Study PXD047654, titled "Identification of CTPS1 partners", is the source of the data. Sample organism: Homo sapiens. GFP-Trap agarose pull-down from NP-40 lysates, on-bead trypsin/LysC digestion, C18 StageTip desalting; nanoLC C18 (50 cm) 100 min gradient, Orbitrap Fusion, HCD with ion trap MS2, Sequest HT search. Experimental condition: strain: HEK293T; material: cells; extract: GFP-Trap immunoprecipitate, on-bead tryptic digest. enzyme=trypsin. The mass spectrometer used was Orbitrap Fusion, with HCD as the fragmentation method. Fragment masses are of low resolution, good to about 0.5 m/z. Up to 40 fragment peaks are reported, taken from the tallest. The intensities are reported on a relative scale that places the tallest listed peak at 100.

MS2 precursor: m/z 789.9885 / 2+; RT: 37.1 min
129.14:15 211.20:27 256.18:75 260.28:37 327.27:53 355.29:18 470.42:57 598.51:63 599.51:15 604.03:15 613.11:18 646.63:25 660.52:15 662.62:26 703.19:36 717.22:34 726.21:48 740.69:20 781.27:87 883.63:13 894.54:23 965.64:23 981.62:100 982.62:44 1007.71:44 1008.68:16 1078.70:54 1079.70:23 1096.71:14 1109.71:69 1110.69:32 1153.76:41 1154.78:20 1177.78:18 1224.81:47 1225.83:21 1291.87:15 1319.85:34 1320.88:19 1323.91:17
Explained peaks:
m/z 981.62: b11
m/z 781.27: p-H2O 2+
m/z 256.18: b3
m/z 1109.71: b12
m/z 598.51: y5
m/z 470.42: y4
m/z 327.27: a4
m/z 1224.81: y12
m/z 1153.76: y11
m/z 260.28: y2
m/z 717.22: b15 2+
m/z 1319.85: b14
m/z 1110.69: b12 M+1
m/z 662.62: y13 2+
m/z 965.64: y8-NH3
m/z 1225.83: y12 M+1
m/z 740.69: y15 2+
m/z 1154.78: y11 M+1
m/z 1320.88: b14 M+1
m/z 355.29: b4
m/z 613.11: y12 2+
m/z 1323.91: y13
m/z 660.52: b14 2+
m/z 129.14: a2 or y1-H2O
m/z 599.51: y5 M+1
m/z 1291.87: a14
m/z 604.03: b13 2+ or y12-H2O 2+
m/z 1096.71: y10
Possible sequences:
#1 VGVVAGGGRIDKPILK, 0.99
Modified residues: none
Elemental formula: C71H127N21O19
Precursor mass error: +0.5 ppm
Backbone bonds with an ion: 9 of 15
Observed mass: 1577.962 Da
Cleavage: one end was not made by the enzyme
Residues the ladder does not order: G2-V3, G7-D11, P13-I14